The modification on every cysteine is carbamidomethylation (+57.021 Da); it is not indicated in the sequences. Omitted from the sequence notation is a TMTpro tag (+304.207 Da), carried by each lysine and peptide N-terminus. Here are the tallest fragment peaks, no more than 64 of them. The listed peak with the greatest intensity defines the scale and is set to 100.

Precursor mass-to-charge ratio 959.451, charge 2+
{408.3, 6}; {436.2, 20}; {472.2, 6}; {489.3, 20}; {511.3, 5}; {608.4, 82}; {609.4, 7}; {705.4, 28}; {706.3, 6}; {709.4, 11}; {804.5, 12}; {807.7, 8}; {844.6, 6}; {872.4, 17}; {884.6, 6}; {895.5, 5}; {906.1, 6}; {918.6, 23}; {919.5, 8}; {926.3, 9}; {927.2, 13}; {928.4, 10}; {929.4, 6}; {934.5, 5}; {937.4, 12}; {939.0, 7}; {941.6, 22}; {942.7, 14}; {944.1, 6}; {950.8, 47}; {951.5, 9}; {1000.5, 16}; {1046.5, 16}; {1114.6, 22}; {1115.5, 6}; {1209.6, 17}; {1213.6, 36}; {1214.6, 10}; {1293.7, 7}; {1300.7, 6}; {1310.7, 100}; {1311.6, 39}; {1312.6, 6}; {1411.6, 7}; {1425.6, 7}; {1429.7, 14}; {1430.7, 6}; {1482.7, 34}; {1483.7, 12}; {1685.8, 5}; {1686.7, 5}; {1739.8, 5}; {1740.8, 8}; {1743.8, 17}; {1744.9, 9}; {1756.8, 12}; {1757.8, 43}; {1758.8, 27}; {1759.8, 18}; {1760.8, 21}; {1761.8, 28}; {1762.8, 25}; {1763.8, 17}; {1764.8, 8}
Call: MGDTYQNVSENAER 99%
Modifications: only the fixed ones; Elemental formula: C72[13C]7H125N21[15N]2O30S; Calculated mass: 1916.8859 Da; Matched intensity: 65%; Bonds covered: 11 of 13; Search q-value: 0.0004; From protein: E3 ubiquitin-protein ligase TRIM21 (Trim21, D4ACF2); Protein positions: 324-337; Organism: Rattus norvegicus; Stretches of unproven order: N11-E13
Annotation: 408.3 [a1] | 436.2 [b1] | 472.2 [y4-NH3] | 489.3 [y4] | 608.4 [b3] | 609.4 [b3 13C] | 705.4 [y6] | 706.3 [y6 13C] | 709.4 [b4] | 804.5 [y7] | 844.6 [a5] | 872.4 [b5] | 918.6 [y8] | 919.5 [y8 13C] | 950.8 [parent-H2O++] | 1000.5 [b6] | 1046.5 [y9] | 1114.6 [b7] | 1115.5 [b7 13C] | 1209.6 [y10] | 1213.6 [b8] | 1214.6 [b8 13C] | 1293.7 [y11-NH3] | 1300.7 [b9] | 1310.7 [y11] | 1311.6 [y11 13C] | 1411.6 [b10-H2O] | 1425.6 [y12] | 1429.7 [b10] | 1430.7 [b10 13C] | 1482.7 [y13] | 1483.7 [y13 13C] | 1743.8 [b13] | 1744.9 [b13 13C]

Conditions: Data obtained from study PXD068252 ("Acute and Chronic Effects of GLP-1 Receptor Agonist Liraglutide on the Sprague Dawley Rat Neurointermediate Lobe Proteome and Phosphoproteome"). Organism of origin: Rattus norvegicus. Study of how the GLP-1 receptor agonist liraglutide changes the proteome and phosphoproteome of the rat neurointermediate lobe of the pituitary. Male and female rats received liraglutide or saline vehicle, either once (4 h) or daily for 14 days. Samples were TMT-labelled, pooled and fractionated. Experimental condition: material: neurointermediate lobe of pituitary; strain: Sprague Dawley; fraction: 10. Proteins were cut into peptides with trypsin. Fragmentation by CID; spectra measured on Orbitrap Fusion Lumos. Low-resolution MS/MS; allow 0.5 m/z on fragment masses.